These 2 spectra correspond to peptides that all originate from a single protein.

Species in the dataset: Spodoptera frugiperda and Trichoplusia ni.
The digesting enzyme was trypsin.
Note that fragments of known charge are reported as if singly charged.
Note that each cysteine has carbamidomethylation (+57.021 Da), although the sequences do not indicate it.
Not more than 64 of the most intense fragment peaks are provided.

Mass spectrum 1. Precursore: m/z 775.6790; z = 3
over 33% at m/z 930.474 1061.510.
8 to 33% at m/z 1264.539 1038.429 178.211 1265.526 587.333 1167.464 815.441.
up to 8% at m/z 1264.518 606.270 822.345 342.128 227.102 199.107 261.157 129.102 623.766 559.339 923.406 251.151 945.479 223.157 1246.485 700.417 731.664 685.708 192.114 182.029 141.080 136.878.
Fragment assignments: 261.157: y2 +NK; 606.270: y5 +TDE; 822.345: y7 +SE; 923.406: y8 +T; 1038.429: y9 +D; 1167.464: y10 +E; 1264.518: y11 +P; 587.333: b5; 700.417: b6 +L; 815.441: b7 +D; 930.474: b8 +D; 1061.510: b9 +M; 129.102: y1-H2O; 1246.485: y11-H2O; 623.766: y11-H2O++; 559.339: a5; 199.107: int(PE-CO); 227.102: int(PE); 342.128: int(PED); 1265.526: y11 isotope
Peptide: RVMSLLDDMPEDTSETDENK
Reliability: almost certain

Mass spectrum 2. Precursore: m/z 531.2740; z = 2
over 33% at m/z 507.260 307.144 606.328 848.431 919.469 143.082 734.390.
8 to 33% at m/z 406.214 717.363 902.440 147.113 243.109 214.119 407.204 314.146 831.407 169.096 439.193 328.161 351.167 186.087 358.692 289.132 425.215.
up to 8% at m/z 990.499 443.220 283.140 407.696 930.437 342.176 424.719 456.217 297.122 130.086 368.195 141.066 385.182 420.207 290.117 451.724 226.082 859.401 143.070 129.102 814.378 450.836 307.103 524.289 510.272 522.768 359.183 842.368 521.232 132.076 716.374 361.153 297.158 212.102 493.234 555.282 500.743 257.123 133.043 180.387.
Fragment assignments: 147.113: y1 +K; 307.144: y2 +C; 406.214: y3 +V; 507.260: y4 +T; 606.328: y5 +V; 734.390: y6 +Q; 848.431: y7 +N; 424.719: y7++; 919.469: y8 +A; 990.499: y9 +A; 143.082: b2 +AA; 214.119: b3 +A; 328.161: b4 +N; 456.217: b5 +Q; 129.102: y1-H2O; 130.086: y1-NH3; 289.132: y2-H2O; 290.117: y2-NH3; 716.374: y6-H2O; 717.363: y6-NH3; 358.692: y6-H2O++; 359.183: y6-NH3++; 831.407: y7-NH3; 902.440: y8-NH3; 451.724: y8-NH3++; 439.193: b5-NH3; 186.087: int(AN); 243.109: int(NQ); 257.123: int(AAN); 314.146: int(ANQ); 342.176: int(NQV); 361.153: int(TVC); 385.182: int(AANQ); 133.043: immonium C(cam)
Peptide: AAANQVTVCK
Reliability: almost certain

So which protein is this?
peptidylprolyl isomerase (LOC113493388, A0A7E5VFS7, Trichoplusia ni).

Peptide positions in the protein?
RVMSLLDDMPEDTSETDENK (286-305), AAANQVTVCK (384-393).

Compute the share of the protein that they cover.
The coverage comes to 30 of 478 residues, or 6%.